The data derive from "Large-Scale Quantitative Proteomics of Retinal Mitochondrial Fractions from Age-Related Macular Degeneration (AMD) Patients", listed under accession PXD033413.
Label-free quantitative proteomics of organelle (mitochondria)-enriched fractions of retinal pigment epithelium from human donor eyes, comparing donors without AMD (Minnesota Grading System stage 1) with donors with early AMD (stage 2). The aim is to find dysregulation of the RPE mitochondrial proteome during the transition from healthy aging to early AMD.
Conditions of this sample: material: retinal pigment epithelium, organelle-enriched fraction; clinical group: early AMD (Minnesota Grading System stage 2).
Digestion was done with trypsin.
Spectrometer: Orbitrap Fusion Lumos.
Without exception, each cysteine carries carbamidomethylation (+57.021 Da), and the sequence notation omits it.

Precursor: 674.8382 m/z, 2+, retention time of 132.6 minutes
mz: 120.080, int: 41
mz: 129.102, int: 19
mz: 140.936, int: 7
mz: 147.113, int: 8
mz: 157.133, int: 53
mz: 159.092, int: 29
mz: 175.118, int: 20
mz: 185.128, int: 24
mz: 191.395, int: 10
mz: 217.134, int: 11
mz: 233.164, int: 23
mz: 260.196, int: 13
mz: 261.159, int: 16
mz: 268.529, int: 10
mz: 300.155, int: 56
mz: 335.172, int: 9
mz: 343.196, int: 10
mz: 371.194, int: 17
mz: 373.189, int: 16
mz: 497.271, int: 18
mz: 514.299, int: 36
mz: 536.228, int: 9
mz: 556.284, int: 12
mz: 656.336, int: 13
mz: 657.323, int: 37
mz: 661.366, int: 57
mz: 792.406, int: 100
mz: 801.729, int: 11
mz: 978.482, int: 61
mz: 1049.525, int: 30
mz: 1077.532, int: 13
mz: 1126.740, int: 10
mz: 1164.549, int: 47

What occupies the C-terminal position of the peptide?
Arginine [R].

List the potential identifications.
ALDAWMFPLER
Estimated confidence: confident

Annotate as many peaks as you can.
120.080 = imm(F); 157.133 = a2; 159.092 = imm(W); 175.118 = y1; 185.128 = b2; 300.155 = b3; 343.196 = a4; 371.194 = b4; 497.271 = y4-NH3; 514.299 = y4; 536.228 = int AWMF; 661.366 = y5; 792.406 = y6; 978.482 = y7; 1049.525 = y8; 1164.549 = y9